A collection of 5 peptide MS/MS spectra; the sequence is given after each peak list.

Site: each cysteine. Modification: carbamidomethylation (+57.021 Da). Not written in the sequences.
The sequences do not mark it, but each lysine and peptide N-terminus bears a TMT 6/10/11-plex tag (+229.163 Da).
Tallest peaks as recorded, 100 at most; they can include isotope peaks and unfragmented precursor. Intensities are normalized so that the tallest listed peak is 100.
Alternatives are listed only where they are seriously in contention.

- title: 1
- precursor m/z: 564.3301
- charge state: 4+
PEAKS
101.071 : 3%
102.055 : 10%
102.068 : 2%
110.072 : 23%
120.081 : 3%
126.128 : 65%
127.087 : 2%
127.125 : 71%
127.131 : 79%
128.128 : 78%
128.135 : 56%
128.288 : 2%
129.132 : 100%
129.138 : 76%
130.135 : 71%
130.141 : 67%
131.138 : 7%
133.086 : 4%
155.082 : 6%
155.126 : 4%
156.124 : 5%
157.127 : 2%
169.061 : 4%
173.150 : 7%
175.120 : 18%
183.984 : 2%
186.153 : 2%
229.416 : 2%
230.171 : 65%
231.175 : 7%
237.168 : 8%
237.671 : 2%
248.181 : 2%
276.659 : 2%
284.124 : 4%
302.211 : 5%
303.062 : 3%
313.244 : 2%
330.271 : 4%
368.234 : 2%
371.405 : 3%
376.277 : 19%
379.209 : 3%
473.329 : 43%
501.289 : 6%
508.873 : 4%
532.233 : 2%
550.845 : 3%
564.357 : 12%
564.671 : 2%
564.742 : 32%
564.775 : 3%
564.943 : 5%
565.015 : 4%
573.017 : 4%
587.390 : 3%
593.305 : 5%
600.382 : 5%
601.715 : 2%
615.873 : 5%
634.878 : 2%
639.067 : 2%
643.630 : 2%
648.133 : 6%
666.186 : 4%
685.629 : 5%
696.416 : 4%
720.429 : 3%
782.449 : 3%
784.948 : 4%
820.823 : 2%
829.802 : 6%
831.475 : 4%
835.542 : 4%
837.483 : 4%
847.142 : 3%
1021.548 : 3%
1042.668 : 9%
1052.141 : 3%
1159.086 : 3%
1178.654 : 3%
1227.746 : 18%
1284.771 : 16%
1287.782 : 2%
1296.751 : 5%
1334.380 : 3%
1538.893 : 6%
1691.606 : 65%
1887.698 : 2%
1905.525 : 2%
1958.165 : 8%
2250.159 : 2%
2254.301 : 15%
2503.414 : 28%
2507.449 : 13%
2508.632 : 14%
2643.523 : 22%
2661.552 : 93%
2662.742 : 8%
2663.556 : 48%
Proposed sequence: AAELAKGQGPGEVDPK
Match probability: 90%
Marked peaks: {"129.13": "reporter ion", "127.13": "reporter ion", "128.13": "reporter ion", "129.14": "reporter ion", "127.13": "reporter ion", "130.14": "reporter ion", "130.14": "reporter ion", "230.17": "intact tag", "126.13": "reporter ion", "128.14": "reporter ion", "473.33": "y(2)", "376.28": "y(1)", "1227.75": "b(8)", "1284.77": "b(9)", "2254.30": "precursor", "102.06": "imm E", "1042.67": "b(6)", "237.17": "y(2)++", "131.14": "reporter ion", "231.18": "intact tag isotope", "501.29": "b(3)", "101.07": "imm Q", "237.67": "y(2)++ isotope"}

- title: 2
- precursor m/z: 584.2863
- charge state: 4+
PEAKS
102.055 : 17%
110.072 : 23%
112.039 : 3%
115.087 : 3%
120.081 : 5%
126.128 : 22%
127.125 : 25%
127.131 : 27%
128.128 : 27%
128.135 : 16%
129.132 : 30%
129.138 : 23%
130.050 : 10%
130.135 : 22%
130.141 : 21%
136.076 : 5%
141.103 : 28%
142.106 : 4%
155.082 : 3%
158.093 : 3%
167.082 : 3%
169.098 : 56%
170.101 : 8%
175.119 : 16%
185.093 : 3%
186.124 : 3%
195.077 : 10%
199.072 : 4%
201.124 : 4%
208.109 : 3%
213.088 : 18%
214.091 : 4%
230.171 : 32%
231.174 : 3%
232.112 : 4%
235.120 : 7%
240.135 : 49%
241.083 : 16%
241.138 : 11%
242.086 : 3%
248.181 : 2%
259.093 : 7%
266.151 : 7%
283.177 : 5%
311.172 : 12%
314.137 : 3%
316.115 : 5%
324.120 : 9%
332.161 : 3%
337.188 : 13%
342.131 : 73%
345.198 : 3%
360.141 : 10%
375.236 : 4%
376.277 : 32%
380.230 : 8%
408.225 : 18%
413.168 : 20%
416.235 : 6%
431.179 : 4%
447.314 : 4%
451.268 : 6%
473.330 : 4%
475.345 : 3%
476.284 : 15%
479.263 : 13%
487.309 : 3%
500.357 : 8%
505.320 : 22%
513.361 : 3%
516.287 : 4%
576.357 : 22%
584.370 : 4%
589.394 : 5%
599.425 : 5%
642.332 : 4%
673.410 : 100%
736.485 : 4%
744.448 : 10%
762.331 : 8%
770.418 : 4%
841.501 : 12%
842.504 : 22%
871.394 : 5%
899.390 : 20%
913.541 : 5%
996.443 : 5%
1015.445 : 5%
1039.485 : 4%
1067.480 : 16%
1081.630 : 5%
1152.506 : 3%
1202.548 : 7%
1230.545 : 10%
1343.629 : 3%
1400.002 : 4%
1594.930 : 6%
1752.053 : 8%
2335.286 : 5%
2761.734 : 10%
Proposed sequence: CNEEHPAYLASDEITTVR
Match probability: 90%
Marked peaks: {"230.17": "intact tag", "129.13": "reporter ion", "128.13": "reporter ion", "127.13": "reporter ion", "127.13": "reporter ion", "129.14": "reporter ion", "110.07": "imm H", "130.14": "reporter ion", "126.13": "reporter ion", "130.14": "reporter ion", "899.39": "b(5)", "102.06": "imm E", "175.12": "y(1)", "128.14": "reporter ion", "1067.48": "b(7)", "476.28": "y(4)", "1230.55": "b(8)", "762.33": "b(4)", "1202.55": "a(8)", "136.08": "imm Y", "871.39": "a(5)", "996.44": "b(6)", "1039.49": "a(7)", "375.24": "y(3)", "158.09": "y(1)-NH3", "1343.63": "b(9)", "231.17": "intact tag isotope"}

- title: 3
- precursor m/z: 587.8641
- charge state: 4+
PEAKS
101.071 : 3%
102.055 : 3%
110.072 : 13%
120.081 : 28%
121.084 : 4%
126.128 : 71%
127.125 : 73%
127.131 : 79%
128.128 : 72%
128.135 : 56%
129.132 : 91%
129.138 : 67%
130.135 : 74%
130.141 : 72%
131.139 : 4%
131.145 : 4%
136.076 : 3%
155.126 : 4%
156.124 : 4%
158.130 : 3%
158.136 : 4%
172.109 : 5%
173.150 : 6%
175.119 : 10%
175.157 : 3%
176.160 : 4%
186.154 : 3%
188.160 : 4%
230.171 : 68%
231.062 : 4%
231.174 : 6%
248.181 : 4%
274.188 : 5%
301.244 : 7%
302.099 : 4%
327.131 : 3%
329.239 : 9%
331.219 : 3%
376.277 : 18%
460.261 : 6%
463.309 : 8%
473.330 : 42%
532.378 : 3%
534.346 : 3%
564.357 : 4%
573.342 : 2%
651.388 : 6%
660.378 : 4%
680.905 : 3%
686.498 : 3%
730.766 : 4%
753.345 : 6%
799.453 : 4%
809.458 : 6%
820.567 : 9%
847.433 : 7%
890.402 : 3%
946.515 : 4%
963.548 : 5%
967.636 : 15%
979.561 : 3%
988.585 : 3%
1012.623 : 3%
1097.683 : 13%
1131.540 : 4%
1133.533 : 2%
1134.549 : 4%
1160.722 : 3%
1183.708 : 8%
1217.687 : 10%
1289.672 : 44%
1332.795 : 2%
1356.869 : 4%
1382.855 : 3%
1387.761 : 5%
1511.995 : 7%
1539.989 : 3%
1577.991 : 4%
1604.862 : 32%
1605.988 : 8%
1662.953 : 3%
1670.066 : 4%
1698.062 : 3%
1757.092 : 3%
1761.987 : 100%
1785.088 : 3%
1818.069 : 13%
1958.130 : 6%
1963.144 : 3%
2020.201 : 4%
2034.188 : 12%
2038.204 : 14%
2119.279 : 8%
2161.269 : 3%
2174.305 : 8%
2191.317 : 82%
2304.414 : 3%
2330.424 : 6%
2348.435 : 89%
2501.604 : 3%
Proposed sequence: VKYYKGLGTSTSK
Match probability: 90%
Marked peaks: {"129.13": "reporter ion", "2348.44": "precursor", "127.13": "reporter ion", "130.14": "reporter ion", "127.13": "reporter ion", "128.13": "reporter ion", "130.14": "reporter ion", "126.13": "reporter ion", "230.17": "intact tag", "129.14": "reporter ion", "128.14": "reporter ion", "376.28": "y(1)", "329.24": "b(1)", "463.31": "y(2)", "301.24": "a(1)", "1512.00": "a(7)", "651.39": "y(4)", "231.17": "intact tag isotope", "809.46": "y(6)", "564.36": "y(3)", "2020.20": "y(12)", "131.14": "reporter ion", "1670.07": "a(9)", "131.15": "reporter ion", "136.08": "imm Y", "1698.06": "b(9)", "1012.62": "b(4)", "979.56": "y(8)", "1785.09": "b(10)", "1757.09": "a(10)", "686.50": "b(2)", "1539.99": "b(7)", "1662.95": "y(11)"}

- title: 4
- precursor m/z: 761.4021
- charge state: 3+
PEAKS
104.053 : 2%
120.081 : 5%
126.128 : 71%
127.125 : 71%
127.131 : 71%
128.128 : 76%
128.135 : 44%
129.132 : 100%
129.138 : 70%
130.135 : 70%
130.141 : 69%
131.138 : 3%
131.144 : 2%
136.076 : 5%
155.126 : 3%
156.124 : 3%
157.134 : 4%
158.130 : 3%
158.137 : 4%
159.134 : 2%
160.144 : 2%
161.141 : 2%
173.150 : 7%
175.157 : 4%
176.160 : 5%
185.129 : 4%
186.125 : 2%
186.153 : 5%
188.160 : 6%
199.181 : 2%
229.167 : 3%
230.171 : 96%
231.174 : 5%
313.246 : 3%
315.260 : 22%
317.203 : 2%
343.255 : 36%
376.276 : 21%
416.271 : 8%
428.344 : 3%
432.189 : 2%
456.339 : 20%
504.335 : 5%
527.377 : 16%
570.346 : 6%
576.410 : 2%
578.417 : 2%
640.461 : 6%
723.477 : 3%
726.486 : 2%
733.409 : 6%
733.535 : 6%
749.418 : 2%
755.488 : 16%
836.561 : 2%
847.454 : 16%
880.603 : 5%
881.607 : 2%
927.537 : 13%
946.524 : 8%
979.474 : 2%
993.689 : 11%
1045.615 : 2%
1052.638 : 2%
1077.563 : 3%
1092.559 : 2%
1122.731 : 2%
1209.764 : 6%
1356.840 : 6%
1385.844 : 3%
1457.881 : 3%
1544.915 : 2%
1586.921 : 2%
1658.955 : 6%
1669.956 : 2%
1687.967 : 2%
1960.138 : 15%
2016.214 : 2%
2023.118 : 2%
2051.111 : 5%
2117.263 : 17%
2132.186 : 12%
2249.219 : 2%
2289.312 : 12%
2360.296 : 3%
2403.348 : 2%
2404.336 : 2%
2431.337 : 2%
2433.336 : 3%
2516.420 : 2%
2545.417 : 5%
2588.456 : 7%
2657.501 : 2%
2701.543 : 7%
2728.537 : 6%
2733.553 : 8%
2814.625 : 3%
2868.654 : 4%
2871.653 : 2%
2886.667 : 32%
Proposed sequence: SVPGYNVMILDDNMQK
Match probability: 90%
Marked peaks: {"129.13": "reporter ion", "230.17": "intact tag", "128.13": "reporter ion", "127.13": "reporter ion", "127.13": "reporter ion", "126.13": "reporter ion", "130.14": "reporter ion", "129.14": "reporter ion", "130.14": "reporter ion", "128.14": "reporter ion", "376.28": "y(1)", "847.45": "b(6)", "416.27": "b(2)", "946.52": "b(7)", "570.35": "b(4)", "733.41": "b(5)", "136.08": "imm Y", "231.17": "intact tag isotope", "504.34": "y(2)", "131.14": "reporter ion", "1077.56": "b(8)", "1092.56": "y(7)", "104.05": "imm M", "131.14": "reporter ion", "979.47": "y(6)", "317.20": "b(1)", "749.42": "y(4)"}

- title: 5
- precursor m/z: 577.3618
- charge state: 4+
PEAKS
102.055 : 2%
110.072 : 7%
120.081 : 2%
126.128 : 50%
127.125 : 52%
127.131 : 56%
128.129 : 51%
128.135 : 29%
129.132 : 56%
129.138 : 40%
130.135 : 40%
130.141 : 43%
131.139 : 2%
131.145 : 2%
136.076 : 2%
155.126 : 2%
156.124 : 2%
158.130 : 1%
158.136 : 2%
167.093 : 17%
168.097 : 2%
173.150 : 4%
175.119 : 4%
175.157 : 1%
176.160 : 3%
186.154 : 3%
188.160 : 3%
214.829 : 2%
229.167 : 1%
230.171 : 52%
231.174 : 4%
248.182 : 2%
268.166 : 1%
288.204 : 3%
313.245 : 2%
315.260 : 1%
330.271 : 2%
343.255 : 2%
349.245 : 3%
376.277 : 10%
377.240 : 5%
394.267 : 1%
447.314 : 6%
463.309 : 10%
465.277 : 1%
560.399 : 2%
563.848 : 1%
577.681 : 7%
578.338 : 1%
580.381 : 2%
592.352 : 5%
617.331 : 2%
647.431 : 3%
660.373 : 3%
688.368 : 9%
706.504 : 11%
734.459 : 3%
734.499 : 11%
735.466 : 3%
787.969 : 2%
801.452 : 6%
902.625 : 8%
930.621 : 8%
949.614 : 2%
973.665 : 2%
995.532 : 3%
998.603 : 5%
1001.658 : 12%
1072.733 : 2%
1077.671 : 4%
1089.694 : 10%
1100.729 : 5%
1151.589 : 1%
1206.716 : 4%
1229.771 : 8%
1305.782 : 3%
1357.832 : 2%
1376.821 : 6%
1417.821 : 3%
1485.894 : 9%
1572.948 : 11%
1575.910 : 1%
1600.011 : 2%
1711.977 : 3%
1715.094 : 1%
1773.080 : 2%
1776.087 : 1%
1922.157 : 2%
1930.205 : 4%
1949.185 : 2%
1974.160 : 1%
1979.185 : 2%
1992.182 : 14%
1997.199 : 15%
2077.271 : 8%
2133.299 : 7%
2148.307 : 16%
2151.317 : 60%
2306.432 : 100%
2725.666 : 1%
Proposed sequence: FKPVAVEQKESK
Match probability: 99%
Marked peaks: {"2306.43": "precursor", "129.13": "reporter ion", "127.13": "reporter ion", "127.13": "reporter ion", "230.17": "intact tag", "128.13": "reporter ion", "126.13": "reporter ion", "130.14": "reporter ion", "130.14": "reporter ion", "129.14": "reporter ion", "128.14": "reporter ion", "1001.66": "b(5)", "1572.95": "y(10)", "706.50": "a(2)", "734.50": "b(2)", "376.28": "y(1)", "463.31": "y(2)", "1229.77": "b(7)", "902.63": "a(4)", "930.62": "b(4)", "1376.82": "y(8)", "377.24": "b(1)", "592.35": "y(3)", "1100.73": "b(6)", "1930.21": "y(11)", "231.17": "intact tag isotope", "1206.72": "y(6)", "1077.67": "y(5)", "1305.78": "y(7)", "349.25": "a(1)", "1357.83": "b(8)", "949.61": "y(4)", "973.67": "a(5)", "131.15": "reporter ion", "131.14": "reporter ion", "120.08": "imm F", "1072.73": "a(6)", "102.06": "imm E", "1715.09": "b(9)", "268.17": "internal-PVA"}

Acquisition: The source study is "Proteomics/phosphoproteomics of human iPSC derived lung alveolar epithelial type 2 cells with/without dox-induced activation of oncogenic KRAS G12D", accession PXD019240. The sample derives from Homo sapiens. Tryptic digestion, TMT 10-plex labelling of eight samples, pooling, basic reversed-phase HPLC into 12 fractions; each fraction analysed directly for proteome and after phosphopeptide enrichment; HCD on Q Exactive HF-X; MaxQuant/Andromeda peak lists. The sample was digested using trypsin. Instrument used: Q Exactive HF-X. Note that fragments of known charge are reported as if singly charged.